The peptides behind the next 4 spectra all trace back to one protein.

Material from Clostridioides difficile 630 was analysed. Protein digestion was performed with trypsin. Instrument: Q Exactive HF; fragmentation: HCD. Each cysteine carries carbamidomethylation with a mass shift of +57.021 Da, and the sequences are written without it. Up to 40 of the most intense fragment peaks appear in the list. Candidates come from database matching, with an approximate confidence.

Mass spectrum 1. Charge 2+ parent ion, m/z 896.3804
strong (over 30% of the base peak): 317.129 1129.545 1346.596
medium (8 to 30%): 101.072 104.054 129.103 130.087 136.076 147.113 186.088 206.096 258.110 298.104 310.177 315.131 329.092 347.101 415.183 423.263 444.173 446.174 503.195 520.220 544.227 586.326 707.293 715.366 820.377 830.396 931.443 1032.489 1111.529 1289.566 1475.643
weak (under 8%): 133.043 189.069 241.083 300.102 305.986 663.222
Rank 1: MGQEGCPTTDEYLYK
ID confidence: very high
Fragment assignments: y1 (147.113); y2 (310.177); y3 (423.263); y4 (586.326); y5 (715.366); y6 (830.396); y7 (931.443); y8 (1032.489); y9 (1129.545); y10 (1289.566); y11 (1346.596); y12 (1475.643); b2 (189.069); b3 (317.129); b4 (446.174); b5 (503.195); b6 (663.222); y1-H2O (129.103); y1-NH3 (130.087); y9-H2O (1111.529); b3-NH3 (300.102); int GQ (186.088); int QE (258.110); int GQE (315.131); int EGC-H2O (329.092); int EGC (347.101); int PTTD (415.183); int PTTDE (544.227); int PTTDEY (707.293); imm(Q) (101.072); imm(M) (104.054); imm(C(cam)) (133.043); imm(Y) (136.076)

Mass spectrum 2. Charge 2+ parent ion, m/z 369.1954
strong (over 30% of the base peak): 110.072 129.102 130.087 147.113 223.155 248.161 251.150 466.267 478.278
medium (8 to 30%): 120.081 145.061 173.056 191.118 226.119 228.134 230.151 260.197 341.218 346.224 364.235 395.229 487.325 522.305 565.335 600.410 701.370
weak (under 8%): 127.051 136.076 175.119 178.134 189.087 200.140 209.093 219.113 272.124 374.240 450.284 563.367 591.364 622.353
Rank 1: DGVAFTK
ID confidence: very high
Fragment assignments: y1 (147.113); y2 (248.161); y3 (395.229); y4 (466.267); y5 (565.335); y6 (622.353); b2 (173.056); b3 (272.124); y1-H2O (129.102); y1-NH3 (130.087); y2-H2O (230.151); a2 (145.061); int GVA (228.134); imm(F) (120.081)

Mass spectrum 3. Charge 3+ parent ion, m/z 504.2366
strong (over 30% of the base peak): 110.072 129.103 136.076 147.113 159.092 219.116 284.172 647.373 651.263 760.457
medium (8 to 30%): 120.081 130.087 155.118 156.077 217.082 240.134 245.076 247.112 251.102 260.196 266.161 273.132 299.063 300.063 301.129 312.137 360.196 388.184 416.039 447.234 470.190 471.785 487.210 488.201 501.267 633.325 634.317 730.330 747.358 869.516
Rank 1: DEKDYLNWYHK
ID confidence: very high
Fragment assignments: y1 (147.113); y2 (284.172); y3 (447.234); y5 (747.358); b2 (245.076); b4 (488.201); b5 (651.263); y1-H2O (129.103); y1-NH3 (130.087); y2-H2O (266.161); y5-NH3 (730.330); b4-H2O (470.190); a2 (217.082); int NW (301.129); int WYH (487.210); imm(H) (110.072); imm(Y) (136.076); imm(W) (159.092)

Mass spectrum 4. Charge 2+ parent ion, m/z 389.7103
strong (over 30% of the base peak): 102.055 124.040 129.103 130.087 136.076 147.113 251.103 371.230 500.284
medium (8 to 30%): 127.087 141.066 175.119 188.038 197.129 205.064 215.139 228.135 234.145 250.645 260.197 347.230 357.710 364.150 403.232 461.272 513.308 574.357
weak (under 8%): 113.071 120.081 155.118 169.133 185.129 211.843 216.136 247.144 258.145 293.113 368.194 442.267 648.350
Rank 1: GM[+15.9949]INLSK
ID confidence: very high
Fragment assignments: y1 (147.113); y2 (234.145); y3 (347.230); y4 (461.272); y5 (574.357); b2 (205.064); y1-H2O (129.103); y1-NH3 (130.087); y2-H2O (216.136); b2-CH4SO (141.066); b4-CH4SO (368.194); prec-CH4SO++ (357.710)

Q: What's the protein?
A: Peptidase, M24 family (CD630_22610, Q185D0).

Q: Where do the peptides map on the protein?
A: MGQEGCPTTDEYLYK (88-102), DGVAFTK (318-324), GMINLSK (431-437), DEKDYLNWYHK (562-572).

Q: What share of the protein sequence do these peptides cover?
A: 40/597 residues (7%).